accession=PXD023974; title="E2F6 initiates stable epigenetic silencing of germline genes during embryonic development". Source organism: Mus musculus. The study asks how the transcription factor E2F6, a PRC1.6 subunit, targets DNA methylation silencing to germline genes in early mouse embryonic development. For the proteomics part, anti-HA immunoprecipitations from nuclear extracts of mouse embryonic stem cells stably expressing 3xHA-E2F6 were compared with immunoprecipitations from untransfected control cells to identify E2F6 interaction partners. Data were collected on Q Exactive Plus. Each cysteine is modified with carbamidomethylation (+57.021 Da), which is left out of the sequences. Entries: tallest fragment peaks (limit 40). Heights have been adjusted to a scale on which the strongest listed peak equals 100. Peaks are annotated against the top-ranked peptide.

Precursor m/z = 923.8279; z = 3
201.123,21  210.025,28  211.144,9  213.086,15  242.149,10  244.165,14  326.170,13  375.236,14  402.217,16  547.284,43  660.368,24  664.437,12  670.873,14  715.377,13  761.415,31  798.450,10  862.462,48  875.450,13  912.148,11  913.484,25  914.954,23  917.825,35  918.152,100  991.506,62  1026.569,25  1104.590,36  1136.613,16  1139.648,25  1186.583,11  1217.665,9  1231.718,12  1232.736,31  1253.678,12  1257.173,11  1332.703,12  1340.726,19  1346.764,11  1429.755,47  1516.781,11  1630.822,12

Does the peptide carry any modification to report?
No, there is none to report.

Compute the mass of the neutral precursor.
First m/z − 1.00728, then × 3: 2768.462 Da.

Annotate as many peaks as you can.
{"y3 +VTR": 375.236, "y5 +GD": 547.284, "y6 +I": 660.368, "y7 +T": 761.415, "y8 +T": 862.462, "y9 +E": 991.506, "y10 +L": 1104.590, "y11 +L": 1217.665, "y12 +D": 1332.703, "y13 +P": 1429.755, "y13^2": 715.377, "y14 +S": 1516.781, "y15 +N": 1630.822, "b3 +KCL": 402.217, "b7": 798.450, "b8 +D": 913.484, "b9 +L": 1026.569, "b10 +L": 1139.648, "b12 +NS": 1340.726, "b12^2": 670.873, "parent-H2O^3": 917.825, "parent-NH3^3": 918.152, "LS internal": 201.123, "LP internal": 211.144, "PD internal": 213.086, "PDL internal": 326.170}

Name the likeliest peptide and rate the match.
  KCLPLSVDLLNSPDLLETTIGDVTR [99%]

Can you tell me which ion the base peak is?
The peak at m/z 918.152 is parent-NH3^3: the whole peptide after loss of ammonia.

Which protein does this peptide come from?
Band 4.1-like protein 5 (Epb41l5, Q8BGS1), residues 444 to 468.